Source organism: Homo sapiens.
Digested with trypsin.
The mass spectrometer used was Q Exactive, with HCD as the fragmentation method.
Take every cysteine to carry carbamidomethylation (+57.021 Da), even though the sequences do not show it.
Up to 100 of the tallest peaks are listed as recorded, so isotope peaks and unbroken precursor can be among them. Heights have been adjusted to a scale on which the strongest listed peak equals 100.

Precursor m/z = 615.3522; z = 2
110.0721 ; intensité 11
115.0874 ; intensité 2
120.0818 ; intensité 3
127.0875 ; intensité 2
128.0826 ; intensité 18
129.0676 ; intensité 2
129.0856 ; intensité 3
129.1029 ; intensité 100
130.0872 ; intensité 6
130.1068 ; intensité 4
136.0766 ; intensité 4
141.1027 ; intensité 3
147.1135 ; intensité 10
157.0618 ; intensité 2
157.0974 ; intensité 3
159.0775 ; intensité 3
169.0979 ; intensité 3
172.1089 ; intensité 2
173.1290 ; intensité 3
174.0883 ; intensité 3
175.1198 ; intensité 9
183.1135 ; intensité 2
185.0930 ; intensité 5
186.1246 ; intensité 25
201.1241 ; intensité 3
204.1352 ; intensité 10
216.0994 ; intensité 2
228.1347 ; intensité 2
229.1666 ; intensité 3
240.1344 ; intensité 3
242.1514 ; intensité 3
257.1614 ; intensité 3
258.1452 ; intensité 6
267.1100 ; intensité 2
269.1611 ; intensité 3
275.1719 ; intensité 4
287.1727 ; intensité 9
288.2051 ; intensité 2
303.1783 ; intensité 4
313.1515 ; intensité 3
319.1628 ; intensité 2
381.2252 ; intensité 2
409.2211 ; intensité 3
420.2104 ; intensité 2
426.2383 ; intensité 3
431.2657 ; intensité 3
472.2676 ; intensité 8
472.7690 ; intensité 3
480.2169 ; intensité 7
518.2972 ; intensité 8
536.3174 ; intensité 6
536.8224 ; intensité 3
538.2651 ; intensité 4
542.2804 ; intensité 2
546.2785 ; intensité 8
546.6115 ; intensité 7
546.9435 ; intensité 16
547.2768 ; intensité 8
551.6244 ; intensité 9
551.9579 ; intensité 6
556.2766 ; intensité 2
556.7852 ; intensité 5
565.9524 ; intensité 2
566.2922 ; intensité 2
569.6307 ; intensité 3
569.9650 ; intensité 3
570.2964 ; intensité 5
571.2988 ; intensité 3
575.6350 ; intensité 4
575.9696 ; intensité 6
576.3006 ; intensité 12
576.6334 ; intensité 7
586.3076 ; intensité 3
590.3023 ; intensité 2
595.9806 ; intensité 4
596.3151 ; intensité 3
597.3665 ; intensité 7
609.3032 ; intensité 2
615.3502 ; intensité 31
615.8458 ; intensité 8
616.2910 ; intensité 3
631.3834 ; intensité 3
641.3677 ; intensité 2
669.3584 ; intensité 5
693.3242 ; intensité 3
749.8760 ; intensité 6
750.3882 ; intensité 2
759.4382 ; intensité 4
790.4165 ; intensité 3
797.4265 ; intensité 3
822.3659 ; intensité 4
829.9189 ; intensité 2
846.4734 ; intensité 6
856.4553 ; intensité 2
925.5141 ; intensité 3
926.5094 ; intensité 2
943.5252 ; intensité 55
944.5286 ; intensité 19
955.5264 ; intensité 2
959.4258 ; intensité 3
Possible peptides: {"TGKPSGAISGVQK": "99%"}
Mods: none
Chemical formula: C52H92N16O18
Matched intensity: 49%
Bond coverage: 10 of 12
Protein match: Serine/threonine-protein kinase TBK1 (TBK1, Q9UHD2)
Organism: Homo sapiens
Measured neutral mass: 1228.690 Da
Stretches of unproven order: T1-G2, G6-A7
Marked peaks: 147.1135 [y1], 275.1719 [y2], 431.2657 [y4], 518.2972 [y5], 631.3834 [y6], 759.4382 [y8], 846.4734 [y9], 943.5252 [y10], 472.2676 [y10^2], 536.3174 [y11^2], 159.0775 [b2], 287.1727 [b3], 856.4553 [b10], 955.5264 [b11], 129.1029 [y1-H2O], 130.0872 [y1-NH3], 257.1614 [y2-H2O], 258.1452 [y2-NH3], 925.5141 [y10-H2O], 269.1611 [b3-H2O], 615.3502 [precursor^2], 216.0994 [internal-SGA], 242.1514 [internal-GAI], 313.1515 [internal-PSGA], 426.2383 [internal-PSGAI], 130.1068 [y1-H2O 13C], 472.7690 [y10^2 13C], 536.8224 [y11^2 13C], 926.5094 [y10-H2O 13C], 944.5286 [y10 13C]